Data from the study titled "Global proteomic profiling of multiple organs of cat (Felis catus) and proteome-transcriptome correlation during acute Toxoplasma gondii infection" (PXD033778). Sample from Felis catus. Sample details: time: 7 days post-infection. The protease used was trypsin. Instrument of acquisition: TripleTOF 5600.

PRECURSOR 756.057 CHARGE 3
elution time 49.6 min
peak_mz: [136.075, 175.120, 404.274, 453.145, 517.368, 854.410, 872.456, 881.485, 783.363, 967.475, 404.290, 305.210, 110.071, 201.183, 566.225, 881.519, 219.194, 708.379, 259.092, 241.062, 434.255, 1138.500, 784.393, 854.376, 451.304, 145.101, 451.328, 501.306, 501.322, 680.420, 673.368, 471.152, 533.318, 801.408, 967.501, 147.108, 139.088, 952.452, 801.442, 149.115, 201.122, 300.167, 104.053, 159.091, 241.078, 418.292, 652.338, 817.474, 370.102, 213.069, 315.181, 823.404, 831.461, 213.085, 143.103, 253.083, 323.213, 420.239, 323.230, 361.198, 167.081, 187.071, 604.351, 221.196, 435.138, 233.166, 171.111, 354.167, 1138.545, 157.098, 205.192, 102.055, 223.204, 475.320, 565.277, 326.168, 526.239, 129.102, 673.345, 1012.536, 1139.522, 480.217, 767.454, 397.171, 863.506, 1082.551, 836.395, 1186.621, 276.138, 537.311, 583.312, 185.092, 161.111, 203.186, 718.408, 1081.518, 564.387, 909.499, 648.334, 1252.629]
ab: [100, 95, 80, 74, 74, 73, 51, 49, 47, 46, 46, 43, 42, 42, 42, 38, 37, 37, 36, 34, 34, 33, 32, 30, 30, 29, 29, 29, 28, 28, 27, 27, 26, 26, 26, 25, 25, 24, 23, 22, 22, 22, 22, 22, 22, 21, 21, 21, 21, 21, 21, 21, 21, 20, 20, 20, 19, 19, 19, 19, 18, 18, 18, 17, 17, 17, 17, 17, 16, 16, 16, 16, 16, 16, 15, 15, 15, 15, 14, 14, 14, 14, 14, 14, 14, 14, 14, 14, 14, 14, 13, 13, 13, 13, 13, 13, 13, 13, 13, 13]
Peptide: (itraq8)-EMSMALLSNLAQGDALAAR - very strong
PTMs: an iTRAQ 8-plex tag on the N-terminus | Elemental formula: C88[13C]7H164N27[15N]O31S2 | Theoretical neutral mass: 2265.1764 Da | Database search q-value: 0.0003 | Species: Felis catus | Observed mass: 2265.149 Da | Order taken from the database: M2-S3, S8-L10, G13-D14, A15-A18
What each peak is: 175.120: y1 | 501.322: y5 | 673.368: y7 | 801.408: y8 | 872.456: y9 | 1186.621: y12 | 434.255: b1 | 652.338: b3 | 783.363: b4 | 854.410: b5 | 967.501: b6 | 300.167: y3-NH3 | 784.393: y8-NH3 | 1082.551: y11-NH3 | 836.395: b5-H2O | 537.311: a2 | 102.055: E immonium | 104.053: M immonium